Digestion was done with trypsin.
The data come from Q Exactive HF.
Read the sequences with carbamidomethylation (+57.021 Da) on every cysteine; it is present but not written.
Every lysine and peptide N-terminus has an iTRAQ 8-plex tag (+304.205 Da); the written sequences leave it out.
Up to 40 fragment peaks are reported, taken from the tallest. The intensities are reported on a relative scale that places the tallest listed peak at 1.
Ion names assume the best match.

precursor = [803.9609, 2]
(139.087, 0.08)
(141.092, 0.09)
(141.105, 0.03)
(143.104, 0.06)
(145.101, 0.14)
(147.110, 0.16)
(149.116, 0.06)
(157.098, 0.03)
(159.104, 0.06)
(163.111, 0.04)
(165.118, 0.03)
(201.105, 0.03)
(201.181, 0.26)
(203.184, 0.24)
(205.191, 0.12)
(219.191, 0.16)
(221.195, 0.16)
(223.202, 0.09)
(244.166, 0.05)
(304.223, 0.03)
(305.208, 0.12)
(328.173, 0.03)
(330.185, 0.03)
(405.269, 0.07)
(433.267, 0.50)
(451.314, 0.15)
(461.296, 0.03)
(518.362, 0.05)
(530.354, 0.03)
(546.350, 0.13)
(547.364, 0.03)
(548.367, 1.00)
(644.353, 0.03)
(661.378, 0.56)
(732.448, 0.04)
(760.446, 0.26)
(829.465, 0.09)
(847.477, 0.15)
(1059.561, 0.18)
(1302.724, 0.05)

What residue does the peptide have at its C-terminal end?
K = lysine.

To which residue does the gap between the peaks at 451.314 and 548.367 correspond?
The gap comes to 97.053. The residue that fits is proline (P), residue mass 97.053.

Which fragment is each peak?
548.367: y2
661.378: b3
433.267: b1
760.446: b4
1059.561: b7
847.477: b5
451.314: y1
546.350: b2
305.208: tag ion
829.465: b5-H2O
405.269: a1
518.362: a2
732.448: a4
530.354: y2-H2O
644.353: b3-NH3

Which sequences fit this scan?
QLDVSPDPK [near certain, 99%]